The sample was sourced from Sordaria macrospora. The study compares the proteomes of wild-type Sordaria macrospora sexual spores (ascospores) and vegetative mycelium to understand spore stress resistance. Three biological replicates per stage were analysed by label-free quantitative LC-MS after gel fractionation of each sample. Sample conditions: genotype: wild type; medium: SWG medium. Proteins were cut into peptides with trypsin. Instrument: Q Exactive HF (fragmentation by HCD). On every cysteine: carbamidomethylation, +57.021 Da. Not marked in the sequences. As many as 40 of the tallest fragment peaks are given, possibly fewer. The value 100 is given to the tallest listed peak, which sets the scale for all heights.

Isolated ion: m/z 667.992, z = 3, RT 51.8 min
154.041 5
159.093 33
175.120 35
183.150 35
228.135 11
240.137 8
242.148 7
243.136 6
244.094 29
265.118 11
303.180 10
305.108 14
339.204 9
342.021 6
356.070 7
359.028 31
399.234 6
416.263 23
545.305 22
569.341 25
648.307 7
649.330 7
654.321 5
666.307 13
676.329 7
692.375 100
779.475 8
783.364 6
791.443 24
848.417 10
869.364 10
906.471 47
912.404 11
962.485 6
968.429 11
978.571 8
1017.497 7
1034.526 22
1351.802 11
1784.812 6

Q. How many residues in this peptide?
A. A total of 16 residues.

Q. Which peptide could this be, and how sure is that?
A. {"YEKEFDGVQDVFELQR": 0.99}

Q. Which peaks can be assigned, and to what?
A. 175.120: y1, 228.135: int VQ, 242.148: int LQ, 243.136: int EL, 244.094: int QD, 265.118: a2, 303.180: y2, 399.234: y3-17, 416.263: y3, 545.305: y4, 692.375: y5, 791.443: y6, 869.364: b7, 906.471: y7, 1017.497: y8-17, 1034.526: y8

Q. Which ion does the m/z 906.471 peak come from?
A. That's y7 at m/z 906.471, in other words the last 7 residues (DVFELQR), charge 1+.

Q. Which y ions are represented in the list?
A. y1, y2, y3, y4, y5, y6, y7 and y8.